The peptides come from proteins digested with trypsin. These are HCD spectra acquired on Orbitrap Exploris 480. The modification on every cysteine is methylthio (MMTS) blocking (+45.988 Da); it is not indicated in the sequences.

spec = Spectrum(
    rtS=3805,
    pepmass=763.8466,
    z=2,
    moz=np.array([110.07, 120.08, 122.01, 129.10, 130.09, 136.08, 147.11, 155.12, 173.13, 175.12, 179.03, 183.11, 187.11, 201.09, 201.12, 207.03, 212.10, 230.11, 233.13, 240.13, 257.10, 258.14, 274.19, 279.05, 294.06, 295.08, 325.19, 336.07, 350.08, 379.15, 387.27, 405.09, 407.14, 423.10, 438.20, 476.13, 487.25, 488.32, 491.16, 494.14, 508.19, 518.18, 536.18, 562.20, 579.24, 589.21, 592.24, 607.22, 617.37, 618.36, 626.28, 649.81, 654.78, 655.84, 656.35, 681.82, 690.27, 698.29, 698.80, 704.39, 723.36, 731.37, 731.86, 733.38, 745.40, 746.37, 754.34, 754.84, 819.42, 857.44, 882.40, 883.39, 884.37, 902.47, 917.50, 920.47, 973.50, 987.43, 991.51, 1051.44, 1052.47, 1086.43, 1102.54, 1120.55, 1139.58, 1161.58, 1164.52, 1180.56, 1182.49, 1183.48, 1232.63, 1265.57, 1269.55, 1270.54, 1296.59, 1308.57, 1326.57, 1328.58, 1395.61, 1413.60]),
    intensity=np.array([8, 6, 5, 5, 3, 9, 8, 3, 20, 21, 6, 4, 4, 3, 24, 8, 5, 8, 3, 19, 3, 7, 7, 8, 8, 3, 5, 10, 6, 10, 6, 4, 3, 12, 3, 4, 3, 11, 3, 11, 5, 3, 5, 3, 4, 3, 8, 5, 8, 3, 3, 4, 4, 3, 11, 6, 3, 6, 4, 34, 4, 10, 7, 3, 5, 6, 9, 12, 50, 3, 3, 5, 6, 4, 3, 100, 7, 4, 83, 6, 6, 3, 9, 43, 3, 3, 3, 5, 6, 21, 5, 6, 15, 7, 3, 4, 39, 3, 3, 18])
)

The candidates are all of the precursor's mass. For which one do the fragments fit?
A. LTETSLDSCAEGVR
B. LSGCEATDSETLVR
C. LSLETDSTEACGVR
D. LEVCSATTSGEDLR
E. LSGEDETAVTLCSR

Option B.

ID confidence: very strong, 99%
Fragment ions:
173.13  a(2)
175.12  y(1)
179.03  internal GC-CO
183.11  b(2)-H2O
201.09  internal EA
201.12  b(2)
207.03  internal GC
240.13  b(3)-H2O
258.14  b(3)
274.19  y(2)
279.05  internal CE
294.06  internal SGC
336.07  internal GCE
350.08  internal CEA
379.15  a(4)
387.27  y(3)
407.14  b(4)
423.10  internal SGCE
487.25  y(9)-H2O²⁺
488.32  y(4)
508.19  a(5)
518.18  b(5)-H2O
536.18  b(5)
589.21  b(6)-H2O
607.22  b(6)
617.37  y(5)
626.28  y(11)-H2O²⁺
654.78  y(12)-H2O²⁺
698.29  y(13)-H2O²⁺
704.39  y(6)
754.84  p-H2O²⁺
819.42  y(7)
902.47  y(8)-H2O
920.47  y(8)
973.50  y(9)-H2O
991.51  y(9)
1102.54  y(10)-H2O
1120.55  y(10)
1269.55  y(11)
1308.57  y(12)-H2O
1326.57  y(12)
1413.60  y(13)